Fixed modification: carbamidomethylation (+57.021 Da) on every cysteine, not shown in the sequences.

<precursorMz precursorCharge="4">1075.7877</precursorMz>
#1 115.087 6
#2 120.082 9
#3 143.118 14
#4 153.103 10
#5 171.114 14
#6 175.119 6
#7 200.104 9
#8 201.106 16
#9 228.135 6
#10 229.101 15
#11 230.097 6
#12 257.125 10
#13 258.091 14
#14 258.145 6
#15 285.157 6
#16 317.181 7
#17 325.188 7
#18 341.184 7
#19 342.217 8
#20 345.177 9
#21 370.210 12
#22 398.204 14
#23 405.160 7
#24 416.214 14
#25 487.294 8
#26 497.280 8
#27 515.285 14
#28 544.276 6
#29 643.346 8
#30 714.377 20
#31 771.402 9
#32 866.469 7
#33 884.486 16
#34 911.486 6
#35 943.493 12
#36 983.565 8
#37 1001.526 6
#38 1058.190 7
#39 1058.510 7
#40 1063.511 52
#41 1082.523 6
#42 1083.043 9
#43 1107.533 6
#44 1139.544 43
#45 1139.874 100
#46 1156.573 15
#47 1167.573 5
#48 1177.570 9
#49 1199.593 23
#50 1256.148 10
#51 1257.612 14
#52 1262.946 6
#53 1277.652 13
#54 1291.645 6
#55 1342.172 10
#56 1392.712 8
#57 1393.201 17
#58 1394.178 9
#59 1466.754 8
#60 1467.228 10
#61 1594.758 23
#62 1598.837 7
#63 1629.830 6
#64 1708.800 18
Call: AVSTGVQAGIPMPCFTTALSFYDGYRHEM[Oxidation]LPASLIQAQR
Match confidence: very likely
Mods: oxidation on M29 | Molecular formula: C190H295N51O57S3 | Intensity explained: 76% | Backbone bonds with an ion: 18 of 38 | From protein: 6-phosphogluconate dehydrogenase, decarboxylating (PGD, P52209) | Species: Homo sapiens | Neutral mass: 4299.122 Da
Fragment annotation:
#1 115.087 6 [unknown]
#2 120.082 9 [F immonium]
#3 143.118 14 [a2]
#4 153.103 10 [b2-H2O]
#5 171.114 14 [b2]
#6 175.119 6 [y1]
#7 200.104 9 [int(QA)]
#8 201.106 16 [int(PM-CO)]
#9 228.135 6 [int(VQ)]
#10 229.101 15 [int(PM)]
#11 230.097 6 [int(PC-CO)]
#12 257.125 10 [int(QAG)]
#13 258.091 14 [int(PC)]
#14 258.145 6 [b3]
#15 285.157 6 [int(GVQ)]
#16 317.181 7 [unknown]
#17 325.188 7 [unknown]
#18 341.184 7 [b4-H2O]
#19 342.217 8 [unknown]
#20 345.177 9 [int(VSTG)]
#21 370.210 12 [int(QAGI)]
#22 398.204 14 [b5-H2O]
#23 405.160 7 [int(PCF)]
#24 416.214 14 [b5]
#25 487.294 8 [unknown]
#26 497.280 8 [b6-H2O]
#27 515.285 14 [b6]
#28 544.276 6 [unknown]
#29 643.346 8 [b7]
#30 714.377 20 [b8]
#31 771.402 9 [b9]
#32 866.469 7 [b10-H2O]
#33 884.486 16 [b10]
#34 911.486 6 [y16-CH4SO 2+]
#35 943.493 12 [y16 2+]
#36 983.565 8 [y9]
#37 1001.526 6 [unknown]
#38 1058.190 7 [unknown]
#39 1058.510 7 [unknown]
#40 1063.511 52 [y27 3+]
#41 1082.523 6 [y18 2+]
#42 1083.043 9 [unknown]
#43 1107.533 6 [unknown]
#44 1139.544 43 [y29 3+]
#45 1139.874 100 [y29 3+ isotope]
#46 1156.573 15 [unknown]
#47 1167.573 5 [unknown]
#48 1177.570 9 [unknown]
#49 1199.593 23 [y20 2+]
#50 1256.148 10 [y21 2+]
#51 1257.612 14 [unknown]
#52 1262.946 6 [unknown]
#53 1277.652 13 [unknown]
#54 1291.645 6 [y22 2+]
#55 1342.172 10 [y23 2+]
#56 1392.712 8 [y24 2+]
#57 1393.201 17 [unknown]
#58 1394.178 9 [unknown]
#59 1466.754 8 [unknown]
#60 1467.228 10 [unknown]
#61 1594.758 23 [y27 2+]
#62 1598.837 7 [unknown]
#63 1629.830 6 [unknown]
#64 1708.800 18 [y29 2+]

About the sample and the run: The sample comes from Homo sapiens. The sample: material: cell line; clinical group: cervical cancer; strain: ME180C13. The proteins underwent trypsin digestion. Which fragmentation method? HCD.